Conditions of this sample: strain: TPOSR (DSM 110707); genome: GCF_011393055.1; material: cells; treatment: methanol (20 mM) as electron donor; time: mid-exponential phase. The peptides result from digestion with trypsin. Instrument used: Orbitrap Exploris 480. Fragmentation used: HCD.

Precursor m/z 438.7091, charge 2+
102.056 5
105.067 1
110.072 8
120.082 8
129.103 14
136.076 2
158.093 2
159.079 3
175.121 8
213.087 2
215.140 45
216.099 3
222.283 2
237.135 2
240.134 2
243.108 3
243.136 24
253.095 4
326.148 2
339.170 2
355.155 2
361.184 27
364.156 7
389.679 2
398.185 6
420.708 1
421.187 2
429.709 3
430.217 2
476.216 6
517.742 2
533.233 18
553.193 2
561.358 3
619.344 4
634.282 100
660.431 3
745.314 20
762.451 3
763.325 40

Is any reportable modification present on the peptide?
No, none to report.

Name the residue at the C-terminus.
Arginine (R).

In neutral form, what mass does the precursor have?
875.404 Da, where the mass equals 2 times (m/z − 1.00728).

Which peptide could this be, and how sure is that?
  IETGDGER 99%

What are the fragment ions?
E immonium 102.056, y1-NH3+ 158.093, TG internal 159.079, y1+ 175.121, a2+ 215.140, b2+ 243.136, y3+ 361.184, p-H2O++ 429.709, y4+ 476.216, y5+ 533.233, y6+ 634.282, y7-H2O+ 745.314, y7+ 763.325

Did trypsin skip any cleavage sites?
There are none.

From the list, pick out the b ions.
b2.

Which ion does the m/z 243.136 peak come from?
m/z 243.136 represents b2+, namely the first 2 residues (IE), charge 1+.